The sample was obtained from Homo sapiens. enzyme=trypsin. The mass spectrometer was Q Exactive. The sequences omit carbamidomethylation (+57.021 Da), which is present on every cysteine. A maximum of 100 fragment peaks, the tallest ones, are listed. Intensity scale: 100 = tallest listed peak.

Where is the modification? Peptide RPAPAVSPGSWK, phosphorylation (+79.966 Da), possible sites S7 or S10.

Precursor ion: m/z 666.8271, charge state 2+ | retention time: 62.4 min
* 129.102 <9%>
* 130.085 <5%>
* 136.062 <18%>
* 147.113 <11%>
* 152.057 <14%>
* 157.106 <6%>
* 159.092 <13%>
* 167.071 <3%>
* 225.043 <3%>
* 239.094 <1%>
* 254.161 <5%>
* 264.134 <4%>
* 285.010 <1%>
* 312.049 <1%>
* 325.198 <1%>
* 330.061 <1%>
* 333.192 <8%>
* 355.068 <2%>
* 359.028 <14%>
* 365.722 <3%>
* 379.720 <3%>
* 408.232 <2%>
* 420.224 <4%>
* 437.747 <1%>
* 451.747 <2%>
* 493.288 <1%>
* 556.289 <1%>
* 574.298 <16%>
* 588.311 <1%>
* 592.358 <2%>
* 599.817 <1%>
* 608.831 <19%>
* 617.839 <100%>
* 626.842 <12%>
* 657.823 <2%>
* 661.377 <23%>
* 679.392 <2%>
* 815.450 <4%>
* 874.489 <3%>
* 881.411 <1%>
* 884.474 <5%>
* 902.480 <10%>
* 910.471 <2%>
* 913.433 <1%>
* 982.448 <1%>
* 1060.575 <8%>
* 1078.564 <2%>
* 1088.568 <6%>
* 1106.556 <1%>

Fits S7, not S10: y3 at 420.224, y5 at 574.298 and b9 at 913.433. It sits on S7: RPAPAVS(ph)PGSWK.

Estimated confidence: confident, 99%
Matched peaks: 129.10 y1-H2O | 130.09 y1-NH3 | 147.11 y1 | 159.09 imm(W) | 254.16 b2 | 325.20 b3 | 333.19 y2 | 379.72 b8-H3PO4^2 | 408.23 b9-H3PO4^2 | 420.22 y3 | 451.75 b10-H3PO4^2 | 493.29 b5 | 556.29 y5-H2O | 574.30 y5 | 592.36 b6 | 617.84 precursor-H3PO4^2 | 657.82 precursor-H2O^2 | 661.38 b7-H3PO4 | 815.45 b9-H3PO4 | 902.48 b10-H3PO4 | 910.47 y9-H3PO4 | 913.43 b9 | 982.45 b10-H2O | 1078.56 y11-H3PO4 | 1088.57 b11-H3PO4